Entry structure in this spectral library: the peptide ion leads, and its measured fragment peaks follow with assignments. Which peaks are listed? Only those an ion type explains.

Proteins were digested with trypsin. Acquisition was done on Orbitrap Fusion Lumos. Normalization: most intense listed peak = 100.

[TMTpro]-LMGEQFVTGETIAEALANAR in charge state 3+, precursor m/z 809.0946
120.080=32.08 "imm. F"
175.119=10.98 "y1+"
418.299=21.21 "b1+"
431.234=17.21 "y4+"
544.318=21.09 "y5+"
549.340=35.20 "b2+"
606.358=11.47 "b3+"
615.356=34.95 "y6+"
735.403=45.05 "b4+"
744.397=11.80 "y7+"
815.432=65.86 "y8+"
863.462=100.00 "b5+"
928.518=20.68 "y9+"
982.537=12.80 "a6+"
1010.531=46.40 "b6+"
1029.570=22.19 "y10+"
1109.597=34.08 "b7+"
1215.631=20.69 "y12+"
1216.639=21.44 "y12+ isotope"
1316.682=31.69 "y13+"
Estimated confidence: 0.99